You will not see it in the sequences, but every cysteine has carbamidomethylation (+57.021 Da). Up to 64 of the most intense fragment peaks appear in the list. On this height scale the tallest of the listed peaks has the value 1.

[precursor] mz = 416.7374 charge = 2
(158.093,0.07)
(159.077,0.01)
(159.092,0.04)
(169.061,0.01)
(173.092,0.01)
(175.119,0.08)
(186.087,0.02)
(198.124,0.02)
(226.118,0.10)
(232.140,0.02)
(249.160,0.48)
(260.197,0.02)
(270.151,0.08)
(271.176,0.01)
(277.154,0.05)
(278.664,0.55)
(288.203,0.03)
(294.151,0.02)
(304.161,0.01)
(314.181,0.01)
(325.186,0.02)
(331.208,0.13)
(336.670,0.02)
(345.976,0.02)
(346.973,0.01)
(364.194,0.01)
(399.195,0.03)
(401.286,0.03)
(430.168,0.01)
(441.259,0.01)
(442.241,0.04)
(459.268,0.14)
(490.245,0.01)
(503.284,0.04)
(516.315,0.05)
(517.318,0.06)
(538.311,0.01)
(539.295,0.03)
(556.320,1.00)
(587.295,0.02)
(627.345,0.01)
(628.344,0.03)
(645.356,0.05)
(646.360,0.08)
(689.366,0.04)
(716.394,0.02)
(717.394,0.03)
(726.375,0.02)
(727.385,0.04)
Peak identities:
| m/z | ion |
|---|---|
| 175.119 | y1 +R |
| 232.140 | y2 +G |
| 331.208 | y3 +V |
| 459.268 | y4 +Q |
| 556.320 | y5 +P |
| 278.664 | y5 2+ |
| 277.154 | b2 +YI |
| 158.093 | y1-NH3 |
| 314.181 | y3-NH3 |
| 441.259 | y4-H2O |
| 442.241 | y4-NH3 |
| 539.295 | y5-NH3 |
| 270.151 | y5-NH3 2+ |
| 249.160 | a2 |
| 198.124 | PQ-CO internal |
| 226.118 | PQ internal |
| 325.186 | PQV internal |
Likeliest peptide: YIPQVGR
Confidence: secure, 99%
Monoisotopic mass: 831.4603 Da | Explained intensity: 77% | Measured neutral mass: 831.460 Da
Likely also present: NAEDLIR, 2+, precursor 415.72. Ions: b2 186.087, y2 288.203, y3 401.286, y4 516.315, y5 645.356, y6 716.394

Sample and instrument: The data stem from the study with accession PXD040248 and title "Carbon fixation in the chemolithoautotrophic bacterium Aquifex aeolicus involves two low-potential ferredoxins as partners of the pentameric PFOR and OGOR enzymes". The sample is from Aquifex aeolicus. Sample details: strain: VF5; material: cells; medium: SME mineral medium with thiosulfate under H2/CO2; time: late exponential phase; extract: total protein extract (5% SDS), S-Trap digestion. Proteolysis: trypsin. Instrument: Q Exactive (fragmentation by HCD).